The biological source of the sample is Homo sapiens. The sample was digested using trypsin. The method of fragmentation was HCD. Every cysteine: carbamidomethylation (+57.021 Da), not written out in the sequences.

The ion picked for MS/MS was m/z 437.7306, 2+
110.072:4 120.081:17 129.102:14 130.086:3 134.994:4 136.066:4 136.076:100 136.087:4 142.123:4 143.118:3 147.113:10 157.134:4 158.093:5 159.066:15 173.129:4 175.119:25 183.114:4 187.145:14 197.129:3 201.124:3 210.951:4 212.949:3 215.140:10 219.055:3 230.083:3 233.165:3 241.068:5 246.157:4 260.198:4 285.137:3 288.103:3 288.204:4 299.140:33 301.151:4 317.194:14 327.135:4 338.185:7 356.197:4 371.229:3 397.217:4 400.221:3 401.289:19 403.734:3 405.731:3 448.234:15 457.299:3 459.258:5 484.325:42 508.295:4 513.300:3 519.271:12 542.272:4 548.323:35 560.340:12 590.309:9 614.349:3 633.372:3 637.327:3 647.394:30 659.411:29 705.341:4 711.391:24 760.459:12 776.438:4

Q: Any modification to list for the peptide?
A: Yes. To be listed: oxidation on M3.

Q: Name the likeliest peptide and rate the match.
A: YYM[Oxidation]LIR [confident]

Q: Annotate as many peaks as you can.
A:
immonium Y 136.076
y4-CH4SO 484.325
y4 548.323
a2 299.140
y5-CH4SO 647.394
y1 175.119
y5 711.391
y3 401.289
y1-NH3 158.093
b2 327.135
y2 288.204
y5++ 356.197
precursor-CH4SO++ 405.731

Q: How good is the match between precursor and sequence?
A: The error is +5.5 ppm relative to the theoretical m/z of 437.7282.